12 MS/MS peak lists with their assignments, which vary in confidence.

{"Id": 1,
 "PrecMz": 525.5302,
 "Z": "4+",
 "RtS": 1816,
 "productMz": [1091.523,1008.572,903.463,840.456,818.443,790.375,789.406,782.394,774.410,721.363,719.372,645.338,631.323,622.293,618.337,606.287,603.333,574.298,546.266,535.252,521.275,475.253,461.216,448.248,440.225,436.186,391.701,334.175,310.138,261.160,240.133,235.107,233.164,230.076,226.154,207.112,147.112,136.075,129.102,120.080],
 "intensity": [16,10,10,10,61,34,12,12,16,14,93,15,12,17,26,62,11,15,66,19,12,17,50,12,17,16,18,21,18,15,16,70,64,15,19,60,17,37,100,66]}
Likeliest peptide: KEPKPSDILPPDHALPGC(cam)K
How sure: 0.90
Runners-up: nothing close
Share of listed intensity explained: 39%
Order not fixed by the main ion series: K1-D7, P10-H13, P16-C18
Peak assignments: 129.102 is y1-H2O, 147.112 is y1, 240.133 is b2-H2O, 310.138 is PPD internal, 391.701 is b7++, 448.248 is b8++, 461.216 is y4, 521.275 is prec-NH3++++, 546.266 is y10++, 574.298 is y5, 645.338 is y6, 719.372 is b13-NH3++, 782.394 is b7, 1008.572 is b9, 1091.523 is y10

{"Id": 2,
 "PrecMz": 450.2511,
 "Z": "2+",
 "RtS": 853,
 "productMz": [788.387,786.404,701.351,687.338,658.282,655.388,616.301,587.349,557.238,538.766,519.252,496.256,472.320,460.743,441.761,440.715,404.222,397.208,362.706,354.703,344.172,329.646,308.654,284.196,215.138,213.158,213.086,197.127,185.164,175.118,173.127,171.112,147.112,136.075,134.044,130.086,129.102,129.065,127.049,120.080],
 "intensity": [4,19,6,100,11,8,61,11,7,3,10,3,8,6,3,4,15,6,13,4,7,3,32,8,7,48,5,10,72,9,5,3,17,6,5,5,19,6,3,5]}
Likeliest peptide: IVAPDQTR
How sure: 0.99
Runners-up: nothing close
Share of listed intensity explained: 67%
Order not fixed by the main ion series: Q6-T7
Peak assignments: 171.112 is VA internal, 175.118 is y1, 185.164 is a2, 213.086 is PD internal, 213.158 is b2, 284.196 is b3, 308.654 is y5++, 344.172 is y6++, 404.222 is y3, 519.252 is y4, 616.301 is y5, 687.338 is y6, 786.404 is y7

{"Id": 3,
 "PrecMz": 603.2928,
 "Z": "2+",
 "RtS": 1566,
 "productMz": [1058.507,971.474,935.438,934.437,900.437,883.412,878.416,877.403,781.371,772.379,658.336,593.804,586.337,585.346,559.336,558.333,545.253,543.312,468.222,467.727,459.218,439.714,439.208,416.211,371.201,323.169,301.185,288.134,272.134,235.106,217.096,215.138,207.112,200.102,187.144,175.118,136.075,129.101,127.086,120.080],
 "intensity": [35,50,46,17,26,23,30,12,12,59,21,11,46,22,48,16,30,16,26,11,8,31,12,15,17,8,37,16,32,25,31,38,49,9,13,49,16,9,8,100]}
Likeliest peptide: FSAQNIEDGPK
How sure: 0.99
Runners-up: nothing close
Share of listed intensity explained: 49%
Order not fixed by the main ion series: G9-K11
Peak assignments: 120.080 is imm(F), 129.101 is y1-H2O, 200.102 is AQ internal, 207.112 is a2, 217.096 is b2-H2O, 235.106 is b2, 288.134 is b3-H2O, 301.185 is y3, 416.211 is y4, 545.253 is y5, 658.336 is y6, 772.379 is y7, 883.412 is y8-NH3, 900.437 is y8, 971.474 is y9, 1058.507 is y10

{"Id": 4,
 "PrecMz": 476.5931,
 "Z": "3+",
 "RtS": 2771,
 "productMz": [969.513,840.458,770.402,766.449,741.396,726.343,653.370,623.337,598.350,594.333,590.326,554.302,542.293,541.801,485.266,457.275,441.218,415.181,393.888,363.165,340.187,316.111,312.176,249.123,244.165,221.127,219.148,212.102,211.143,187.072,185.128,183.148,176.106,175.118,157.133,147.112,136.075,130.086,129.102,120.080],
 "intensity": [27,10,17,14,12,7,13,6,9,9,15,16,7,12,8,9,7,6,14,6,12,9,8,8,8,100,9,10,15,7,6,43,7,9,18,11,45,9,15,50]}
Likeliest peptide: TFPIEVFHVNPK
How sure: 0.99
Runners-up: nothing close
Share of listed intensity explained: 64%
Order not fixed by the main ion series: T1-F2, V9-N10
Peak assignments: 120.080 is imm(F), 129.102 is y1-H2O, 130.086 is y1-NH3, 147.112 is y1, 183.148 is PI-CO internal, 211.143 is PI internal, 212.102 is NP internal, 221.127 is a2, 244.165 is y2, 249.123 is b2, 340.187 is PIE internal, 393.888 is y10+++, 457.275 is y4, 485.266 is y8++, 541.801 is y9++, 590.326 is y10++, 594.333 is y5, 741.396 is y6, 840.458 is y7, 969.513 is y8

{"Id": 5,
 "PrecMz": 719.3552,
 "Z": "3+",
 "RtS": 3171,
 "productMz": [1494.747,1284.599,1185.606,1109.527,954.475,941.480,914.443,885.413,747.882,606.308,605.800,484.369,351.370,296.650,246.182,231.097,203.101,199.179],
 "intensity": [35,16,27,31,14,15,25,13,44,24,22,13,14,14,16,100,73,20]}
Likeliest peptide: TEVGSSTPLVDEIMQHADVK
How sure: 0.60
Runners-up: nothing close
Peak assignments: 203.101 is a2, 231.097 is b2, 246.182 is y2, 747.882 is y13++, 941.480 is y8, 954.475 is y18-H2O++, 1494.747 is y13

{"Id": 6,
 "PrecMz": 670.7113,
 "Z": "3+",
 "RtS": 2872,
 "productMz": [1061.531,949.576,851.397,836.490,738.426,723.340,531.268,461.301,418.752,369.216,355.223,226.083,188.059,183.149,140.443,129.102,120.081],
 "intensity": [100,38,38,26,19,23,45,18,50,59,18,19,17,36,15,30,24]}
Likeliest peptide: KGTSLLHVIPIQAFDSQR
How sure: 0.90
Runners-up: nothing close
Share of listed intensity explained: 70%
Order not fixed by the main ion series: K1-H7, P10-I11, A13-R18
Peak assignments: 120.081 is imm(F), 369.216 is b7++, 418.752 is b8++, 531.268 is y9++, 723.340 is y6, 836.490 is b8, 851.397 is y7, 949.576 is b9, 1061.531 is y9

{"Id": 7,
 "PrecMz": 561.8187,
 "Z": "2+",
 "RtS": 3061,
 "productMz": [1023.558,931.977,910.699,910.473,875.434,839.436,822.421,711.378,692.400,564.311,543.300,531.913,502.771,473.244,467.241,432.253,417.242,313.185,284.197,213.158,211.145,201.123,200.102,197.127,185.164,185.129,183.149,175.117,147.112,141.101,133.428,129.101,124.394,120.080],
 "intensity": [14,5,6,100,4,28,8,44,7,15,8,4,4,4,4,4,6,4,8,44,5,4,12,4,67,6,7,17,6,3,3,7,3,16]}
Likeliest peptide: VLAQFFLER
How sure: 0.99
Runners-up: nothing close
Share of listed intensity explained: 79%
Order not fixed by the main ion series: L7-E8
Peak assignments: 120.080 is imm(F), 175.117 is y1, 185.129 is LA internal, 185.164 is a2, 200.102 is AQ internal, 213.158 is b2, 284.197 is b3, 313.185 is LAQ internal, 417.242 is y3, 564.311 is y4, 711.378 is y5, 839.436 is y6, 910.473 is y7, 1023.558 is y8

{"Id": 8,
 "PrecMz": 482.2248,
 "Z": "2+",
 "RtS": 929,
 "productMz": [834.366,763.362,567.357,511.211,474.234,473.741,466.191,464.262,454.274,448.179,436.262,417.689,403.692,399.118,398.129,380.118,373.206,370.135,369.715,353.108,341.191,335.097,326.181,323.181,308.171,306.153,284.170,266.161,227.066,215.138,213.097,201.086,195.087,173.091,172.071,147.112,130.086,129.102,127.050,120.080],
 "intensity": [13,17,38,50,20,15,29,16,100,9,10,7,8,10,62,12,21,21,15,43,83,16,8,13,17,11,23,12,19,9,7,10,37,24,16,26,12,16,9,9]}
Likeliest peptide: AEDFQPEK
How sure: 0.85
Runners-up: nothing close
Share of listed intensity explained: 15%
Order not fixed by the main ion series: A1-E2, D3-Q5, P6-E7
Peak assignments: 120.080 is imm(F), 129.102 is y1-H2O, 130.086 is y1-NH3, 147.112 is y1, 173.091 is a2, 201.086 is b2, 373.206 is y3, 763.362 is y6

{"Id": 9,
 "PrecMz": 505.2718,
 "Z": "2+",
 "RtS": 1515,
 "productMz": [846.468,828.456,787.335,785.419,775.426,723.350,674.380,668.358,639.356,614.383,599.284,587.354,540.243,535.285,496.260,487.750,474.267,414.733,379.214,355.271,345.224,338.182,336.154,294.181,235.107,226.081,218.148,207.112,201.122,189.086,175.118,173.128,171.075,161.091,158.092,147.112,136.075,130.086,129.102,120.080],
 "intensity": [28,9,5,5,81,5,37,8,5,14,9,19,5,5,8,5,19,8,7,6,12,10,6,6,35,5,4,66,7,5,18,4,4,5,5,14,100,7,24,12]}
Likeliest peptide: YATSLEAVR
How sure: 0.90
Runners-up: nothing close
Share of listed intensity explained: 77%
Order not fixed by the main ion series: A7-V8
Peak assignments: 136.075 is imm(Y), 158.092 is y1-NH3, 161.091 is TS-CO internal, 171.075 is TS-H2O internal, 173.128 is SL-CO internal, 175.118 is y1, 189.086 is TS internal, 201.122 is SL internal, 207.112 is a2, 235.107 is b2, 294.181 is y5++, 336.154 is b3, 345.224 is y3, 379.214 is y7-H2O++, 414.733 is y8-H2O++, 474.267 is y4, 496.260 is prec-H2O++, 587.354 is y5, 674.380 is y6, 775.426 is y7, 828.456 is y8-H2O, 846.468 is y8

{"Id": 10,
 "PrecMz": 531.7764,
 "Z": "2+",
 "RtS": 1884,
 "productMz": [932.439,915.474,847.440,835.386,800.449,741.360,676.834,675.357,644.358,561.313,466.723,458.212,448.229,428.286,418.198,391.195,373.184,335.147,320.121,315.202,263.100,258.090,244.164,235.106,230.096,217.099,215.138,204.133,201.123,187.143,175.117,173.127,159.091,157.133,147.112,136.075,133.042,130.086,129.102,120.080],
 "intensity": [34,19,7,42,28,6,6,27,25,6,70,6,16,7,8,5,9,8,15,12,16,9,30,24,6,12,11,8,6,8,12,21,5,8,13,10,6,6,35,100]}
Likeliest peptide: FDGVSEIAPK
How sure: 0.99
Runners-up: nothing close
Share of listed intensity explained: 47%
Order not fixed by the main ion series: S5-E6
Peak assignments: 120.080 is imm(F), 129.102 is y1-H2O, 130.086 is y1-NH3, 147.112 is y1, 235.106 is a2, 244.164 is y2, 263.100 is b2, 315.202 is y3, 320.121 is b3, 428.286 is y4, 644.358 is y6, 800.449 is y8, 915.474 is y9

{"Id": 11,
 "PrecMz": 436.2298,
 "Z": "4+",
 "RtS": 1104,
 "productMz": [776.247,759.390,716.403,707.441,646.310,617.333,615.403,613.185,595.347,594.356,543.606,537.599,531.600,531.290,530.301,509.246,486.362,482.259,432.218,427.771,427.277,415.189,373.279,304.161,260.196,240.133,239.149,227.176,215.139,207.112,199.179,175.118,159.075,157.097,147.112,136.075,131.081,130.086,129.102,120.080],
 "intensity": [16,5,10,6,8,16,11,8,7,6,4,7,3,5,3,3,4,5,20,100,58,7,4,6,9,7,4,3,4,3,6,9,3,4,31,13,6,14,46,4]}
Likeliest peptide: IENLKEDEHTTITAK
How sure: 0.60
Runners-up: nothing close
Peak assignments: 129.102 is y1-H2O, 130.086 is y1-NH3, 147.112 is y1, 215.139 is a2, 543.606 is y14+++

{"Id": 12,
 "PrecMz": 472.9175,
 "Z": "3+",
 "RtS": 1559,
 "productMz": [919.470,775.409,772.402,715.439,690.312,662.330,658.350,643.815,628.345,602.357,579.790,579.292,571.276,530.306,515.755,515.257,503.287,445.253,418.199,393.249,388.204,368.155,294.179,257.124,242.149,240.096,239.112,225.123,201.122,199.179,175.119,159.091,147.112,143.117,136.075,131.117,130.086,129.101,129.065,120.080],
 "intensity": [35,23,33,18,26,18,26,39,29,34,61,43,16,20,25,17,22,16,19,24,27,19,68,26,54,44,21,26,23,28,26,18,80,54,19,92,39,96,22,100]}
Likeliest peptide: LQQQFNQHVFK
How sure: 0.99
Runners-up: nothing close
Share of listed intensity explained: 51%
Order not fixed by the main ion series: L1-Q2, N6-Q7
Peak assignments: 120.080 is imm(F), 129.101 is y1-H2O, 130.086 is y1-NH3, 147.112 is y1, 225.123 is b2-NH3, 242.149 is b2, 257.124 is QQ internal, 294.179 is y2, 393.249 is y3, 515.755 is y8-NH3++, 530.306 is y4, 579.790 is y9-NH3++, 643.815 is y10-NH3++, 772.402 is y6, 919.470 is y7

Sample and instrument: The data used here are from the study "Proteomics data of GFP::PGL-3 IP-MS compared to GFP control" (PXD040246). The analysed material came from Caenorhabditis elegans. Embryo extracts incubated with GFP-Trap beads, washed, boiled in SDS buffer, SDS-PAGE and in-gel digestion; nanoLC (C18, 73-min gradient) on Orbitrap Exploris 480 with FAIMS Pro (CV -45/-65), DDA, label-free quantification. Protease used: trypsin. Run on Orbitrap Exploris 480, fragmented with HCD.